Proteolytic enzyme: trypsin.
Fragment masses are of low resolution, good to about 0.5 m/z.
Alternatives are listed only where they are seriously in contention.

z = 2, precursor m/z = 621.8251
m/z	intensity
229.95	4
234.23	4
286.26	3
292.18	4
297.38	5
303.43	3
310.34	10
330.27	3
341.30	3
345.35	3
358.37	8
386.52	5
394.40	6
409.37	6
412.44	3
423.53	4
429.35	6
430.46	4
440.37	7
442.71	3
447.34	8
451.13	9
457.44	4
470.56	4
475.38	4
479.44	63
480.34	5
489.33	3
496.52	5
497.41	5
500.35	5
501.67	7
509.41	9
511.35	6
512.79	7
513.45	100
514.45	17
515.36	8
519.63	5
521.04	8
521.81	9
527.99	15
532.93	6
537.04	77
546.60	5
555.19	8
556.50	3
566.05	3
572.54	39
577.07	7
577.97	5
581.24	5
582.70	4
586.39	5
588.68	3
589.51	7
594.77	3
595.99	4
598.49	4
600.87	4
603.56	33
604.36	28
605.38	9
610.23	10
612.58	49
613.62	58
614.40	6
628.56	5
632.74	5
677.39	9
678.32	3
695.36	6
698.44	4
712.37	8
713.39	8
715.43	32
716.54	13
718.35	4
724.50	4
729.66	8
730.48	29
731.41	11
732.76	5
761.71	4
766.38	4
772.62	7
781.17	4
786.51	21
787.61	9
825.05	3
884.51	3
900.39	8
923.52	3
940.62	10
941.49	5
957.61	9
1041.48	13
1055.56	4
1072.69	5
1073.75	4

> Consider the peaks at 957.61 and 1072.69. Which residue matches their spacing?
Taking the difference yields 115.08, in agreement with aspartate (D), residue mass 115.03.

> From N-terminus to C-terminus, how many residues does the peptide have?
A total of 12 residues.

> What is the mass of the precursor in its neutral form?
It is 1241.636 Da, since (m/z − 1.00728) × 2 gives that value.

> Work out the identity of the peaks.
303.43: y_2 +KR, 513.45: y_4 +PL, 628.56: y_5 +D, 715.43: y_6 +S, 786.51: y_7 +A, 451.13: y_8++ +N, 957.61: y_9 +G, 479.44: y_9++, 1072.69: y_10 +D, 537.04: y_10++, 572.54: y_11++ +A, 457.44: b_5, 730.48: b_8 +ASD, 940.62: b_10 +PL, 698.44: y_6-NH3, 1055.56: y_10-NH3, 440.37: b_5-NH3, 511.35: b_6-NH3, 712.37: b_8-H2O, 713.39: b_8-NH3, 923.52: b_10-NH3, 429.35: a_5, 612.58: parent-H2O++, 514.45: y_4 M+1, 716.54: y_6 M+1, 731.41: b_8 M+1, 787.61: y_7 M+1, 941.49: b_10 M+1, 1073.75: y_10 M+1

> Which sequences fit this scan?
VADGNASDPLKR
Conf.: 99%

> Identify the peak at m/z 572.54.
The ion y_11++ gives the peak at m/z 572.54; it corresponds to the last 11 residues (ADGNASDPLKR), charge 2+.

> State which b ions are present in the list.
b5, b8 and b10.